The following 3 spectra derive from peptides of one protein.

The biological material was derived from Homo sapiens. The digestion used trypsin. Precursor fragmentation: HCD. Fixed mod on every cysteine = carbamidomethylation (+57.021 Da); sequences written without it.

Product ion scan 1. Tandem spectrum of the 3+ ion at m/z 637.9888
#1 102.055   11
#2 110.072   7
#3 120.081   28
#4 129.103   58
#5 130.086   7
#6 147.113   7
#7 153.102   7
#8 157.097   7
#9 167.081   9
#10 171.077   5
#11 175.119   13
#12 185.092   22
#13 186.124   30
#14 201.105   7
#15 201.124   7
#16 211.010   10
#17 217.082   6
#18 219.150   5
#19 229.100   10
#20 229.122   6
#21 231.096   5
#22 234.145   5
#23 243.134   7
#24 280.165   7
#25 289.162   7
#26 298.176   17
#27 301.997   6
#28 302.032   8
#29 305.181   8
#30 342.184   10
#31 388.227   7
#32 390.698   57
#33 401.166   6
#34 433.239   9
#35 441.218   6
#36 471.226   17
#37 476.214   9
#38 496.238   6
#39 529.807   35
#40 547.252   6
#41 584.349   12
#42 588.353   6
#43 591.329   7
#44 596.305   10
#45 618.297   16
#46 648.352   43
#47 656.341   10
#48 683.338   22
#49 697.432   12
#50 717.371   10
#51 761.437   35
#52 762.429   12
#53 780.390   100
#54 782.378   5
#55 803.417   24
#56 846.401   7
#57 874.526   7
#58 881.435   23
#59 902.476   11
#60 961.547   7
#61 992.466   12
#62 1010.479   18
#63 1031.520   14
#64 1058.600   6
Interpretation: GKPMLEFVETPSYQASK (near certain)
Ions assigned: 102.055: imm(E) | 120.081: imm(F) | 129.103: y1-H2O | 130.086: y1-NH3 | 147.113: y1 | 157.097: internal PS-CO | 167.081: internal PS-H2O | 185.092: internal PS | 186.124: b2 | 201.105: internal PM-CO | 229.100: internal PM | 231.096: internal ET | 234.145: y2 | 243.134: internal LE | 305.181: y3 | 342.184: internal PML | 390.698: y7^2 | 433.239: y4 | 441.218: y8^2 | 471.226: internal PMLE | 476.214: internal PSYQ | 547.252: internal PSYQA | 596.305: y5 | 618.297: internal PMLEF | 656.341: b6 | 683.338: y6 | 780.390: y7 | 803.417: b7 | 881.435: y8 | 902.476: b8 | 992.466: y9-H2O | 1010.479: y9 | 1031.520: b9

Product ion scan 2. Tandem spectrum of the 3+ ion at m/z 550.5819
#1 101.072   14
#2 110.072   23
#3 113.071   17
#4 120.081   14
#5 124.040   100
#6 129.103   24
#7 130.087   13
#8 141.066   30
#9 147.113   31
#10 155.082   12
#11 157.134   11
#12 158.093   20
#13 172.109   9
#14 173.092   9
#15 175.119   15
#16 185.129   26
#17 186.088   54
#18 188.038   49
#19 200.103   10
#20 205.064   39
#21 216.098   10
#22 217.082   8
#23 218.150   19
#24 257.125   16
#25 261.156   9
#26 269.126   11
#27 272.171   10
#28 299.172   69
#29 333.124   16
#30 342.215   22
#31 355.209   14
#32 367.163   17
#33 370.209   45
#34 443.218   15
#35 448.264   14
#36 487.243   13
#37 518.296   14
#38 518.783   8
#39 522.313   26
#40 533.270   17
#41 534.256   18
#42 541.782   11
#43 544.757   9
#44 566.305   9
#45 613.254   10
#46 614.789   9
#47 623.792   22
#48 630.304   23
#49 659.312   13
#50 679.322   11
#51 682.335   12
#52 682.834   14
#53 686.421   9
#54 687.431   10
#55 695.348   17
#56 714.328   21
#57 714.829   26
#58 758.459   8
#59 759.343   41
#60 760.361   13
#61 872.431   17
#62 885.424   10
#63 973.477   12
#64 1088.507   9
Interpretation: GM(ox)QAGTDTLEM(ox)QHAK (near certain)
Ions assigned: 101.072: imm(Q) | 110.072: imm(H) | 129.103: y1-H2O | 130.087: y1-NH3 | 141.066: b2-CH4SO | 147.113: y1 | 205.064: b2 | 218.150: y2 | 257.125: internal QAG | 269.126: b3-CH4SO | 333.124: b3 | 355.209: y3 | 487.243: y8^2 | 544.757: y9^2 | 566.305: y5-CH4SO | 613.254: b7-CH4SO | 614.789: y11-H2O^2 | 623.792: y11^2 | 630.304: y5 | 659.312: y12^2 | 695.348: y6-CH4SO | 714.328: y13-H2O^2 | 714.829: y13-NH3^2 | 759.343: y6 | 872.431: y7 | 973.477: y8 | 1088.507: y9

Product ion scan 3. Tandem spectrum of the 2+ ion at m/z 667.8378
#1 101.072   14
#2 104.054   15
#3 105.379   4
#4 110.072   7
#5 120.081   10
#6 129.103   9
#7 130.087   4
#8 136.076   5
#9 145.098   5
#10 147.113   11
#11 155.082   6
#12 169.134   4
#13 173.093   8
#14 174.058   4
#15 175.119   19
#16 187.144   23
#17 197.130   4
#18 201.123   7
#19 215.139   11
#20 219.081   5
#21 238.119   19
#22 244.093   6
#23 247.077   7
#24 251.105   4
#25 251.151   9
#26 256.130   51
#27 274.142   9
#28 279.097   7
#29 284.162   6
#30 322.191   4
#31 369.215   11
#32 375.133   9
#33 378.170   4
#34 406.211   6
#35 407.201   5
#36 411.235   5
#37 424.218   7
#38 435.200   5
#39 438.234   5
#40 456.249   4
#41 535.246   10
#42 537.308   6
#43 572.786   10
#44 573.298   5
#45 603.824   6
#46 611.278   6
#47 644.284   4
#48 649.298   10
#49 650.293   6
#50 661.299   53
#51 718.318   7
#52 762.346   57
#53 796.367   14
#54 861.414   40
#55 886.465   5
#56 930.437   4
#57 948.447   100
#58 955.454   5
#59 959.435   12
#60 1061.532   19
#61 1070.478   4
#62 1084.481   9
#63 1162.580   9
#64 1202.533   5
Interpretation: ATTLSVTPEMER (near certain)
Ions assigned: 104.054: imm(M) | 145.098: a2 | 155.082: b2-H2O | 173.093: b2 | 175.119: y1 | 187.144: internal TL-CO | 197.130: internal TL-H2O | 201.123: internal LS | 215.139: internal TL | 256.130: b3-H2O | 274.142: b3 | 369.215: b4-H2O | 435.200: y3 | 456.249: b5-H2O | 572.786: y10-H2O^2 | 661.299: y5 | 762.346: y6 | 861.414: y7 | 930.437: y8-H2O | 948.447: y8 | 1061.532: y9 | 1162.580: y10

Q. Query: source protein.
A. Nebulette (NEBL, O76041).

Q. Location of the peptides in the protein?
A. GKPMLEFVETPSYQASK (348-364), GMQAGTDTLEMQHAK (461-475), ATTLSVTPEMER (726-737).

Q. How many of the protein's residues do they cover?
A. 44 of the 1014 residues, or 4%.